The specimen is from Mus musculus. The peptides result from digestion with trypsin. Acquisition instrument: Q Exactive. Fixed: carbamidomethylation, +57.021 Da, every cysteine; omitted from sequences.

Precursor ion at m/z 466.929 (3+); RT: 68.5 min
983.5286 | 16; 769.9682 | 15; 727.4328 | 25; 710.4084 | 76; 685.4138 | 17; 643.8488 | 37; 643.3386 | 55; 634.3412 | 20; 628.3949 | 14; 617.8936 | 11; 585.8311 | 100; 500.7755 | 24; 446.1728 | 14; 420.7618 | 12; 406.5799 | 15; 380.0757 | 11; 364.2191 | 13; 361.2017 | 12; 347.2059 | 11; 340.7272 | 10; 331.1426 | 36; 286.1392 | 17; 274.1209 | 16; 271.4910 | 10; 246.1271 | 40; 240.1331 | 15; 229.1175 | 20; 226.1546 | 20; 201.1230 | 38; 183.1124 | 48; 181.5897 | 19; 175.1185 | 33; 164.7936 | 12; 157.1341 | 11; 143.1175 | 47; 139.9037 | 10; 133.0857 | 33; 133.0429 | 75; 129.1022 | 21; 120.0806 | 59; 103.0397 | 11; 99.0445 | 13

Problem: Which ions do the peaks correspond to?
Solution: 133.04 imm(C(cam)), 175.12 y1, 201.12 a2, 229.12 b2, 246.13 int. LC-CO, 274.12 int. LC, 286.14 b3, 331.14 int. GLC, 361.20 y2, 364.22 y5²⁺, 420.76 y6²⁺, 500.78 y7²⁺, 585.83 y9²⁺, 634.34 y10-H2O²⁺, 643.34 y10²⁺, 710.41 y5-NH3, 727.43 y5, 983.53 y7-NH3

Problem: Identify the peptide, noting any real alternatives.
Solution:
* LDGLCIPLRWR: 99%

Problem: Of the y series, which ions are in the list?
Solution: y1, y2, y5, y6, y7, y9 and y10.

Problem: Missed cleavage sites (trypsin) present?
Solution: No cut occurred after R9, so the count is 1.

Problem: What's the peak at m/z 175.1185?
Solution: The ion y1 accounts for m/z 175.1185: the last residue (R), charge 1+.

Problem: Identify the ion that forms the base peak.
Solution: It is y9²⁺ at m/z 585.8311: the last 9 residues (GLCIPLRWR), charge 2+.